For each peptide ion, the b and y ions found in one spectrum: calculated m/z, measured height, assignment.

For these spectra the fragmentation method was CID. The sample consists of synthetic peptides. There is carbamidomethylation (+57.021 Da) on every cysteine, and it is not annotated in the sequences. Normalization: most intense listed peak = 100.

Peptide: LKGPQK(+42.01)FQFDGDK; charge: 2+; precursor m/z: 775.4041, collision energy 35
242.186 6 b2
299.208 1 b3
319.161 20 y3
428.695 2 y7^2
434.188 7 y4
524.319 1 b5
577.777 2 y9^2
581.257 19 y5
616.327 2 b10^2
626.304 15 y10^2
644.838 3 b11^2
654.815 48 y11^2
694.425 12 b6
702.351 10 b12^2
709.315 13 y6
718.862 30 y12^2
841.493 11 b7
856.384 31 y7
969.552 10 b8
1026.489 17 y8
1116.620 8 b9
1154.548 3 y9
1231.647 42 b10
1251.600 19 y10
1288.668 3 b11
1308.622 100 y11
1403.695 19 b12

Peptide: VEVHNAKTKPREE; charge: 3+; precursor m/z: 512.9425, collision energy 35
229.118 22 b2
328.187 3 b3
380.203 6 y6^2
389.714 6 b7^2
440.238 3 b8^2
444.251 1 y7^2
465.246 5 b4
479.769 17 y8^2
504.285 10 b9^2
530.257 27 y4
536.791 23 y9^2
579.289 2 b5
605.320 43 y10^2
630.862 2 b11^2
650.326 4 b6
654.855 100 y11^2
658.352 7 y5
719.376 42 y12^2
759.400 7 y6
778.421 5 b7
887.495 1 y7
958.532 2 y8
1072.575 1 y9

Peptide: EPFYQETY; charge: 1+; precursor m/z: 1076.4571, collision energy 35
412.171 3 y3
537.234 11 b4
540.230 21 y4
665.293 42 b5
703.293 29 y5
794.336 53 b6
850.362 13 y6
895.383 100 b7
947.415 5 y7

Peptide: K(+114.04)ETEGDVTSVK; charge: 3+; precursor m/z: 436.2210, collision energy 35
147.113 32 y1
186.598 19 b2^2
217.634 10 y4^2
237.121 4 b3^2
246.181 31 y2
267.168 56 y5^2
301.643 31 b4^2
324.682 26 y6^2
330.153 18 b5^2
333.213 62 y3
353.193 78 y7^2
372.188 68 b2
387.667 93 b6^2
417.714 83 y8^2
437.201 1 b7^2
468.238 36 y9^2
473.235 17 b3
487.725 45 b8^2
531.241 16 b9^2
532.759 3 y10^2
533.329 100 y5
580.775 11 b10^2
602.278 62 b4
648.356 22 y6
659.299 19 b5
705.378 49 y7
774.326 71 b6
834.420 3 y8
873.395 3 b7

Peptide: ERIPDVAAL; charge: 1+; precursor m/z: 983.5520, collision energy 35
286.151 5 b2
399.235 6 b3
496.288 2 b4
585.324 10 y6
611.315 100 b5
698.408 5 y7
710.383 15 b6
781.420 7 b7
852.457 49 b8
854.509 62 y8

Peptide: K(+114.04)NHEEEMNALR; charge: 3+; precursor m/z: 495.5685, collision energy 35
175.119 16 y1
237.145 3 y4^2
247.627 2 b3^2
288.203 26 y2
302.665 16 y5^2
312.148 14 b4^2
357.188 5 b2
359.240 41 y3
367.187 8 y6^2
376.670 37 b5^2
431.708 9 y7^2
441.191 74 b6^2
473.283 100 y4
506.711 25 b7^2
563.733 13 b8^2
564.759 20 y9^2
599.251 39 b9^2
604.324 51 y5
621.780 28 y10^2
623.290 14 b4
655.793 8 b10^2
733.366 24 y6
752.332 11 b5
862.409 9 y7
881.375 8 b6
991.451 2 y8
1012.415 2 b7

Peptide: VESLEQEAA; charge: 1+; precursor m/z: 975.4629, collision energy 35
418.193 5 y4
547.236 3 y5
558.277 4 b5
660.320 4 y6
686.336 14 b6
747.352 12 y7
815.378 55 b7
876.395 2 y8
886.415 100 b8

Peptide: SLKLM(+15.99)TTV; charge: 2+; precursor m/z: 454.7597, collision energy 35
201.123 33 b2
219.134 15 y2
320.182 20 y3
329.218 9 b3
354.702 3 y6^2
396.220 88 b7^2
411.244 5 y7^2
442.302 7 b4
467.217 4 y4
580.301 24 y5
589.338 33 b5
690.385 28 b6
708.396 100 y6
791.433 58 b7
821.480 1 y7

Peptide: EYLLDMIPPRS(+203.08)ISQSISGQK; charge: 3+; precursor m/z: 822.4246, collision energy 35
293.113 1 b2
406.197 2 b3
519.281 1 b4
634.308 1 b5
745.894 1 y12^2
747.400 6 y7
765.349 6 b6
794.420 100 y13^2
850.963 16 y14^2
878.433 17 b7
916.483 10 y15^2
973.996 22 y16^2
975.486 8 b8
1030.538 15 y17^2
1087.080 7 y18^2

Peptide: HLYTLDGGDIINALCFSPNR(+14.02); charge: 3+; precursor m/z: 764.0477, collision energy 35
251.150 2 b2
303.178 1 y2
397.684 8 y6^2
400.230 74 y3
414.214 2 b3
454.226 6 y7^2
487.262 92 y4
489.745 5 y8^2
515.261 2 b4
543.267 12 b10^2
546.766 9 y9^2
599.809 18 b11^2
603.308 6 y10^2
628.345 11 b5
634.331 53 y5
656.830 7 b12^2
659.850 3 y11^2
692.349 53 b13^2
717.364 2 y12^2
743.372 10 b6
745.875 19 y13^2
748.891 67 b14^2
794.361 67 y6
800.394 6 b7
828.906 24 b15^2
831.899 4 y15^2
857.415 7 b8
888.441 8 y16^2
902.440 89 b16^2
907.445 30 y7
938.965 4 y17^2
945.956 100 b17^2
972.442 11 b9
978.483 9 y8
1020.496 3 y18^2
1051.504 10 b19^2
1077.038 2 y19^2
1085.526 18 b10
1092.526 20 y9
1198.610 12 b11
1205.609 3 y10
1312.653 3 b12
1383.690 5 b13
1496.774 5 b14